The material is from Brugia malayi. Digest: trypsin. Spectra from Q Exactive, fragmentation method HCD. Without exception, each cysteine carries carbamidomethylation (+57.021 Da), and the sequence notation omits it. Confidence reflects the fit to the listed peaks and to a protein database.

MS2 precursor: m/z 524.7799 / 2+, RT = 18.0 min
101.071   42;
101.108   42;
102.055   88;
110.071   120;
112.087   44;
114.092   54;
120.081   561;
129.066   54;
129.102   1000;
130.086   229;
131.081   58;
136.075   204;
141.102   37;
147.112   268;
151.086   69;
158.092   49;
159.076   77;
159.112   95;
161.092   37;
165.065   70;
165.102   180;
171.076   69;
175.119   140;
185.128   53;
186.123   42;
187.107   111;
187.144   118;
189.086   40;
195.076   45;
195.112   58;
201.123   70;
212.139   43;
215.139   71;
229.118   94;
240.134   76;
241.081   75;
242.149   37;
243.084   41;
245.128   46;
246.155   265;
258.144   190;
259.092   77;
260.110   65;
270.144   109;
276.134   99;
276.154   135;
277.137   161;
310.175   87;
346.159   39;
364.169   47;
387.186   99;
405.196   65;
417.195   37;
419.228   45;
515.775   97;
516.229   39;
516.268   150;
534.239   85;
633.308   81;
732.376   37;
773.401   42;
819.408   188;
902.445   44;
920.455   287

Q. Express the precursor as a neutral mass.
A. The neutral mass is 1047.545 Da, from (m/z − 1.00728) × 2.

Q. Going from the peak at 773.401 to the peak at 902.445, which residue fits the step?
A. Between the peaks lies a gap of 129.044, matching glutamate (E), for which the residue mass is 129.043.

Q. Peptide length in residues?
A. It contains 9 residues.

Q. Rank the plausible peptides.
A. KTSVVEEEK (prob. 0.99)

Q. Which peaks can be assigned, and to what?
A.
147.112: y1+ +K
276.154: y2+ +E
405.196: y3+ +E
534.239: y4+ +E
633.308: y5+ +V
732.376: y6+ +V
819.408: y7+ +S
920.455: y8+ +T
773.401: b7+
902.445: b8+ +E
129.102: y1-H2O+
130.086: y1-NH3+
258.144: y2-H2O+
387.186: y3-H2O+
516.229: y4-H2O+
212.139: b2-H2O+
101.108: a1+
515.775: parent-H2O++
516.268: parent-NH3++
102.055: E immonium